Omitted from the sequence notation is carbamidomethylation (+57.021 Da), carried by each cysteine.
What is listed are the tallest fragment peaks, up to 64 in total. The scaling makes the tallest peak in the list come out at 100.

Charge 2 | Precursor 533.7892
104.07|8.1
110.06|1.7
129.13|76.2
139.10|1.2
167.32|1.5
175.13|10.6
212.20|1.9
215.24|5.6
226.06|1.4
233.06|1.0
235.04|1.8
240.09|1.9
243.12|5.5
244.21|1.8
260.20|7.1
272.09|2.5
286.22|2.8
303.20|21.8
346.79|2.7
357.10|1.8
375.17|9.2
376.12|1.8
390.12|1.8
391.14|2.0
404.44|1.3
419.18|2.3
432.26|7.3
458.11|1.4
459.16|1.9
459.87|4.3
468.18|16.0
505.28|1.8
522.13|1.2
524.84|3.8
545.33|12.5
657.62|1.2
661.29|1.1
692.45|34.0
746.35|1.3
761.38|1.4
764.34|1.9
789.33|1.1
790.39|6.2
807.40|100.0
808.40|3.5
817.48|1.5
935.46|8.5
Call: MKDFLEKR
Certainty: confident
Molecular formula: C47H79N13O13S
Calculated mass: 1065.5641 Da
Intensity explained: 65%
Backbone bonds with an ion: 7 of 7
Observed mass: 1065.564 Da
Residues the ladder does not order: none
Ion assignments:
175.13: y1
303.20: y2
432.26: y3
545.33: y4
692.45: y5
346.79: y5 2+
807.40: y6
935.46: y7
468.18: y7 2+
260.20: b2
375.17: b3
286.22: y2-NH3
790.39: y6-NH3
243.12: b2-NH3
524.84: precursor-H2O 2+
376.12: b3 13C
808.40: y6 13C

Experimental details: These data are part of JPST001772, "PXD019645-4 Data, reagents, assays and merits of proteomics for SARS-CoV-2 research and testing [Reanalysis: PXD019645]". The proteins were cleaved with trypsin. The spectra were recorded on Orbitrap Fusion Lumos. Fragments were measured at unit resolution, so match them within 0.5 m/z.